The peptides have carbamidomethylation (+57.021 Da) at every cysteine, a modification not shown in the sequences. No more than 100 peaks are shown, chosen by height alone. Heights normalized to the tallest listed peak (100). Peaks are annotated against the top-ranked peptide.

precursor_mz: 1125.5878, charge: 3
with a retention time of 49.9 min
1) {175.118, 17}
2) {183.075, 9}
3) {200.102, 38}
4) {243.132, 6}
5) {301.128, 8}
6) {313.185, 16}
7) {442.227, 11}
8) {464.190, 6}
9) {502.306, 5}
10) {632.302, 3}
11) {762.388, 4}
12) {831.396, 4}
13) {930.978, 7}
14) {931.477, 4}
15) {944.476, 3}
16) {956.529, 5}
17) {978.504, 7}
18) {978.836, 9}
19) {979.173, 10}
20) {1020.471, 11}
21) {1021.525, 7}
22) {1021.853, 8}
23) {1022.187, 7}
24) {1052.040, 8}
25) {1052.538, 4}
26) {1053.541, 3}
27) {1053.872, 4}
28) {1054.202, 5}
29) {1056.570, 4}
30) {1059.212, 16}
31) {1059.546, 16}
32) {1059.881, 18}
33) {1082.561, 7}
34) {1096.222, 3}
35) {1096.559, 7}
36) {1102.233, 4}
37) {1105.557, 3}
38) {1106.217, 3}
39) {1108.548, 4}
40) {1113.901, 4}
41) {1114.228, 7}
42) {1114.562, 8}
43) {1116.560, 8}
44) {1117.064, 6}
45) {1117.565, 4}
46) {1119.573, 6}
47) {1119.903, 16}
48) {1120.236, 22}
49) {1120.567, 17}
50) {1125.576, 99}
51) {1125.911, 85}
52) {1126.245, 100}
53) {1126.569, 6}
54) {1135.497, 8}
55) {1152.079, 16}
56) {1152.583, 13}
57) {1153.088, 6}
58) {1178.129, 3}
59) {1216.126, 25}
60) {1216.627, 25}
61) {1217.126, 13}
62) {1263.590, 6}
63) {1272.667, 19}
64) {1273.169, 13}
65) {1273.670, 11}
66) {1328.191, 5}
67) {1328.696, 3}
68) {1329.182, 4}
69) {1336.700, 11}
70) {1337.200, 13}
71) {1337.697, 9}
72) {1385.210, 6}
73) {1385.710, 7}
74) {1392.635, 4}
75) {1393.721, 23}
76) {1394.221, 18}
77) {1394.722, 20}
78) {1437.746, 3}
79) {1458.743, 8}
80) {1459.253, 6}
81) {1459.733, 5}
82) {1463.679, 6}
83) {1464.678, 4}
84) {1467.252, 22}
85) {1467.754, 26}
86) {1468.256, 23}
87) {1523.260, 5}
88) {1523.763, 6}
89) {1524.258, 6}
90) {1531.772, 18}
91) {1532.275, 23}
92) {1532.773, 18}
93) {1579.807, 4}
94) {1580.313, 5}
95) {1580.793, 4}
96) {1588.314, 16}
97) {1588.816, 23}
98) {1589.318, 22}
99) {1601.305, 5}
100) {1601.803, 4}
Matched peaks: y1 +R = 175.118; y4 +QAK = 502.306; y6 +ME = 762.388; y8 +EE = 1020.471; y9 +D = 1135.497; y10 +K = 1263.590; y10++ = 632.302; y11 +E = 1392.635; y12 +A = 1463.679; y15++ +RKL = 930.978; y17++ +IE = 1052.040; y18++ +E = 1116.560; y19++ +A = 1152.079; y20++ +K = 1216.126; y22++ +QI = 1336.700; y23++ +N = 1393.721; y24++ +F = 1467.252; y25++ +E = 1531.772; y25+++ = 1021.525; y26++ +L = 1588.314; y26+++ = 1059.212; b2 +AQ = 200.102; b3 +L = 313.185; b4 +E = 442.227; b7 +FNQ = 831.396; b8 +I = 944.476; b16++ = 956.529; b18++ +AE = 1056.570; b20++ +KD = 1178.129; y22-NH3++ = 1328.191; y23-NH3++ = 1385.210; y24-NH3++ = 1458.743; y26-NH3++ = 1579.807; b2-NH3 = 183.075; p-H2O+++ = 1119.573; p-NH3+++ = 1119.903; p+++ = 1125.576; internal-LE = 243.132; y15++ isotope = 931.477; y25+++ isotope = 1021.853; y25+++ 2nd isotope = 1022.187; y17++ isotope = 1052.538; y26+++ isotope = 1059.546; y26+++ 2nd isotope = 1059.881; y18++ isotope = 1117.064; y18++ 2nd isotope = 1117.565; p-NH3+++ isotope = 1120.236; p-NH3+++ 2nd isotope = 1120.567; p+++ isotope = 1125.911; p+++ 2nd isotope = 1126.245; y19++ isotope = 1152.583; y19++ 2nd isotope = 1153.088; y20++ isotope = 1216.627; y20++ 2nd isotope = 1217.126; y22-NH3++ isotope = 1328.696; y22++ isotope = 1337.200; y22++ 2nd isotope = 1337.697; y23-NH3++ isotope = 1385.710; y23++ isotope = 1394.221; y23++ 2nd isotope = 1394.722; y24-NH3++ isotope = 1459.253; y12 isotope = 1464.678; y24++ isotope = 1467.754; y24++ 2nd isotope = 1468.256; y25++ isotope = 1532.275; y25++ 2nd isotope = 1532.773; y26-NH3++ isotope = 1580.313; y26++ isotope = 1588.816; y26++ 2nd isotope = 1589.318
Ranking:
- AQLEFNQIKAEIERKLAEKDEEMEQAKR (99%)
Calculated monoisotopic mass: 3373.7300 Da
Mass error: +3.4 ppm
Intensity explained: 85%
Backbone bonds with an ion: 19 of 27
Neutral mass: 3373.742 Da
Order taken from the database: A1-Q2, I12-E13, R14-L16, M23-E24, Q25-K27

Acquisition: The sample was taken from Homo sapiens. Experimental condition: clinical group: histologically normal; time: fetal; material: heart; extract: basic reversed-phase peptide fractionation; method: basic reversed-phase fractionation, LTQ Orbitrap Elite; fraction: 29. Peptides were generated by digestion with trypsin. Fragmentation = HCD.